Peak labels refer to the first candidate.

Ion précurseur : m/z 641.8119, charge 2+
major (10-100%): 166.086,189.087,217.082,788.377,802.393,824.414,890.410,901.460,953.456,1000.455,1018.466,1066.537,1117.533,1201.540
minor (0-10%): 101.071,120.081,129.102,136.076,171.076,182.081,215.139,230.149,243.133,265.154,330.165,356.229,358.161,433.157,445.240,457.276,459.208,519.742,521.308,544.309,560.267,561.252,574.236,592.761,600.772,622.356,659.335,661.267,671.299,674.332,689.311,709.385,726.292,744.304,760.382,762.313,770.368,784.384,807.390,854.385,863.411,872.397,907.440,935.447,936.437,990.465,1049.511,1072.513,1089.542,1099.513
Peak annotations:
166.086,y1 +F
265.154,y2 +V
521.308,y4 +KQ
622.356,y5 +T
709.385,y6 +S
824.414,y7 +D
953.456,y8 +E
1066.537,y9 +I
217.082,b2 +SE
330.165,b3 +I
459.208,b4 +E
574.236,b5 +D
661.267,b6 +S
762.313,b7 +T
890.410,b8 +K
1018.466,b9 +Q
1117.533,b10 +V
807.390,y7-NH3
935.447,y8-H2O
936.437,y8-NH3
1049.511,y9-NH3
744.304,b7-H2O
872.397,b8-H2O
1000.455,b9-H2O
189.087,a2
990.465,a9
1089.542,a10
215.139,int(EI-CO)
230.149,int(TK)
243.133,int(EI)
356.229,int(KQV)
358.161,int(IED)
433.157,int(EDST)
445.240,int(STKQ)
457.276,int(TKQV)
101.071,imm(Q)
120.081,imm(F)
Call: SEIEDSTKQVF, firm
PTMs: none; Matched intensity: 62%; From protein: Breast cancer type 2 susceptibility protein (BRCA2, P51587); Organism: Homo sapiens; Precursor neutral mass: 1281.609 Da; Residues whose order the peaks leave open: S1-E2

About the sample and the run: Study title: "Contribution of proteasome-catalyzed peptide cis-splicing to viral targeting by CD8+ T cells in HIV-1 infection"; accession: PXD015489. The sample under study is from Homo sapiens. Experimental condition: strain: C8166; material: T cell line cells; treatment: HIV-1 IIIB infection; extract: HLA class I-bound peptides (W6/32 immunoprecipitation). The peptides were analyzed without enzymatic digestion. Instrument for these spectra: Orbitrap Fusion Lumos.